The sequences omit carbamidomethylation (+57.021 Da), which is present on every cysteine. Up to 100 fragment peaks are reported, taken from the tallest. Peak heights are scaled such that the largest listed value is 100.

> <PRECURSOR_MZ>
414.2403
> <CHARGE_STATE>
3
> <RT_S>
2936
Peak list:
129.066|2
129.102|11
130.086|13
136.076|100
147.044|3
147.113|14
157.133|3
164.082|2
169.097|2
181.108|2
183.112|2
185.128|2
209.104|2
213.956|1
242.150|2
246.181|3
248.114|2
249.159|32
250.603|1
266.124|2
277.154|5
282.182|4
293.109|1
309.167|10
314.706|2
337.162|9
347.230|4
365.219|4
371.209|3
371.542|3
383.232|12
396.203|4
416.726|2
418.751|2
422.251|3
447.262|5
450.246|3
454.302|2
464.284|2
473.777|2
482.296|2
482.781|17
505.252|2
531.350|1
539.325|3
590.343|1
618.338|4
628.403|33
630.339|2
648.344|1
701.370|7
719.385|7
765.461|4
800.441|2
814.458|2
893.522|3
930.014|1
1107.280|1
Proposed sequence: YLAGAHPALTVK
How sure: 99%
PTMs: none
Calculated monoisotopic mass: 1239.6976 Da
Backbone bonds with an ion: 10 of 11
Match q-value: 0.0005
Observed mass: 1239.699 Da
Termini: one end was not made by the enzyme
Residues the ladder does not order: A8-L9
Marked peaks: 129.07 int. AG | 129.10 y1-H2O | 130.09 y1-NH3 | 136.08 immonium Y | 147.11 y1 | 157.13 int. LA-CO | 169.10 int. PA | 181.11 int. AH-CO | 185.13 int. LA | 209.10 int. AH | 242.15 int. LAG | 246.18 y2 | 249.16 a2 | 266.12 int. GAH | 277.15 b2 | 282.18 int. PAL | 314.71 y6++ | 337.16 int. AGAH | 347.23 y3 | 383.23 y7++ | 418.75 y8++ | 447.26 y9++ | 473.78 y10-H2O++ | 482.30 int. PALTV | 482.78 y10++ | 531.35 y5 | 539.33 y11++ | 628.40 y6 | 765.46 y7 | 893.52 y9

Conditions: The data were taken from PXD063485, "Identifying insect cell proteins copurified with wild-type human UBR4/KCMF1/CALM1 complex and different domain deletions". organism=Trichoplusia ni. Recorded for this sample: strain: High Five cells; material: purified recombinant human UBR4/KCMF1/CALM1 complex with copurified insect proteins; extract: HisTrap affinity and size-exclusion purification. The protease used was trypsin. MS instrument: Orbitrap Exploris 480 | fragmentation: HCD.